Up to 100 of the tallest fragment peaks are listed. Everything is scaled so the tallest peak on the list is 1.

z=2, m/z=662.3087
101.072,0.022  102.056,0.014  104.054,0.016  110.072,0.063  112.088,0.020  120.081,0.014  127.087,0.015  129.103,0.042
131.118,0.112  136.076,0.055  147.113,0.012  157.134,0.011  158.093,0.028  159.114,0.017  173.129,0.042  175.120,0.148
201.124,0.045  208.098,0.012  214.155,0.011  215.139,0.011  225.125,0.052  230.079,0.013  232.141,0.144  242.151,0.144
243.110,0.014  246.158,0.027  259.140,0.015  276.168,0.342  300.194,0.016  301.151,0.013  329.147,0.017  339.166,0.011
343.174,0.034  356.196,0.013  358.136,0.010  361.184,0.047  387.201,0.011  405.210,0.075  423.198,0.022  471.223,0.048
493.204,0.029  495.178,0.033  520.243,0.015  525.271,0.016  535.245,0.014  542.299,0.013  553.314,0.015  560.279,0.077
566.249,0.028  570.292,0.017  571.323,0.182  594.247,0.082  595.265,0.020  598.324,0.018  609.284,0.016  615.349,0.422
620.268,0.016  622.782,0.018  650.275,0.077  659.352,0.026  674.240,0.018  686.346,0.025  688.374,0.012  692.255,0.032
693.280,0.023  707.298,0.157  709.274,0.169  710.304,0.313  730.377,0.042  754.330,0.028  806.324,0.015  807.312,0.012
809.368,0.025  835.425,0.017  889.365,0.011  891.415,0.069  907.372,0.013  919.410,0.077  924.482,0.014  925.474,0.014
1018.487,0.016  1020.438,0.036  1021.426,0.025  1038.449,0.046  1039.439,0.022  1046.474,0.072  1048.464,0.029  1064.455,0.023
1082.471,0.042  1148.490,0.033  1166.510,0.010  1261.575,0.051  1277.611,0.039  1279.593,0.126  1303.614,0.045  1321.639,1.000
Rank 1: LQNDVDPIETR, carrying an aluminium ion in place of three protons (+23.958 Da) at an undetermined site
Posterior probability: 90%
Assignments:
ion	m/z
y5	615.349
y2	276.168
b6	709.274
y1	175.120
b2	242.151
b5	594.247
b8	919.410
y3	405.210
a8	891.415
b2-NH3	225.125
y9	1082.471
y6	730.377
b4	495.178
b6-NH3	692.255
b9	1048.464
y1-NH3	158.093
a5	566.249
y9-H2O	1064.455
immonium Q	101.072
immonium R-NH3	112.088
y5-NH3	598.324
y2-NH3	259.140
b7	806.324
immonium E	102.056
b3	356.196
b3-NH3	339.166
y3-H2O	387.201
a2	214.155

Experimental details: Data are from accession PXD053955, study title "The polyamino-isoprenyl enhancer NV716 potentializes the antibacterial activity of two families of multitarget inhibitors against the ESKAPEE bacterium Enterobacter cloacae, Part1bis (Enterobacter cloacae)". The analysed material came from Enterobacter cloacae. Enzyme used for proteolysis: trypsin. The instrument used was Q Exactive Plus. Multiply charged fragments may be listed at their singly charged m/z, since the data were charge-deconvoluted.